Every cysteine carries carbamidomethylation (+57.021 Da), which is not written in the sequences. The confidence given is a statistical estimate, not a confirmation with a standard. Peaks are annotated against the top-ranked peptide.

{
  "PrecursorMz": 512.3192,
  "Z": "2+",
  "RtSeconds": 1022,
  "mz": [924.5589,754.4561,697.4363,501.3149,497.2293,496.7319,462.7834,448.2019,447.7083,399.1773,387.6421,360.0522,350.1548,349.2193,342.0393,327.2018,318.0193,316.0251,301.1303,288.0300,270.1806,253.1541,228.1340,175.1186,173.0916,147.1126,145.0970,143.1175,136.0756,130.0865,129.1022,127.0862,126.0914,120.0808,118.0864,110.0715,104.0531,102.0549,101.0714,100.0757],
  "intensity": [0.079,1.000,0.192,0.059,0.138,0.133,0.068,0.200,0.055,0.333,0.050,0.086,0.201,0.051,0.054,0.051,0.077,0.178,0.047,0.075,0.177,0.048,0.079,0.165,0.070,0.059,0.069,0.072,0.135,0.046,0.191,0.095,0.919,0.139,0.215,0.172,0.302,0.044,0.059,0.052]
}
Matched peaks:
imm(K(ac)-NH3)	126.0914
imm(K(ac))	143.1175
y1	175.1186
b2-NH3	253.1541
b2	270.1806
NVL internal	327.2018
b3-H2O	349.2193
y8++	462.7834
y7	754.4561
y8	924.5589
Peptide matches:
* VK[+42.0106]PGNVLVR, probability 25%
* VK[+42.0106]GPNVLVR, probability 20%
* another sequence or form, probability 55%
These differ by one swap of neighbours.

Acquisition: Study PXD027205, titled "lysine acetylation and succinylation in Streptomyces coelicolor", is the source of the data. The specimen is from Streptomyces coelicolor. Recorded for this sample: strain: M145; material: mycelium cells; medium: TSB with 50 mM glucose; time: log phase, 2 days. Proteolysis: trypsin. The mass spectrometer used was Q Exactive HF-X, with HCD as the fragmentation method.